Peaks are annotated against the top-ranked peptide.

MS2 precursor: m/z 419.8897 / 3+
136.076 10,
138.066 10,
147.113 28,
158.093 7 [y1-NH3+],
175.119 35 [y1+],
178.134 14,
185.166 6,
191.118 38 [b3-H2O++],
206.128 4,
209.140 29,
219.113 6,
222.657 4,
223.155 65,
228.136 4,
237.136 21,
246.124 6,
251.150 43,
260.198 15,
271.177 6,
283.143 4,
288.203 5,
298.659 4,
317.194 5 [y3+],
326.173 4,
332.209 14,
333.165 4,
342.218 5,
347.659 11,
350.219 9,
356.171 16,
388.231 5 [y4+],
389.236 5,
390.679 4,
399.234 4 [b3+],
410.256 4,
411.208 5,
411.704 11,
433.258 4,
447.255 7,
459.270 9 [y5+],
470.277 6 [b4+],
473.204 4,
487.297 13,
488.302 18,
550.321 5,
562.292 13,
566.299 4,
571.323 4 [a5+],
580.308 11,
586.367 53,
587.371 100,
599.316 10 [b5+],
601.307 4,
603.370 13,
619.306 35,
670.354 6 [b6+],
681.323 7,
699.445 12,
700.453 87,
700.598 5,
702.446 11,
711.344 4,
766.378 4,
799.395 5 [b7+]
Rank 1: RLEAEAEAAAAR
Confidence in the match: 90%
Mods: none; Molecular formula: C51H88N18O19; Calculated mass: 1256.6473 Da; Precursor mass error: -0.0 ppm; Bond coverage: 8 of 11; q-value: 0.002; Precursor neutral mass: 1256.647 Da
Likely also present: HVITELK, 2+, precursor 420.25. Ions: y1+ 147.113, b2+ 237.136, y2+ 260.198, b3+ 350.219, b5+ 580.308, y5+ 603.370, y6+ 702.446

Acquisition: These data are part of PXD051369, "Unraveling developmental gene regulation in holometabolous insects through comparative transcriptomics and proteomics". Sampled organism(s): Bombyx mori. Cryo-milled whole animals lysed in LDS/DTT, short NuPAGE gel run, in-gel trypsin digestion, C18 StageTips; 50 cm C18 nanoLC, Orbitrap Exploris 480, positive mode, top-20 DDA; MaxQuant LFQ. Protease for the digest: trypsin. Note that the data were acquired on Orbitrap Exploris 480 with HCD fragmentation.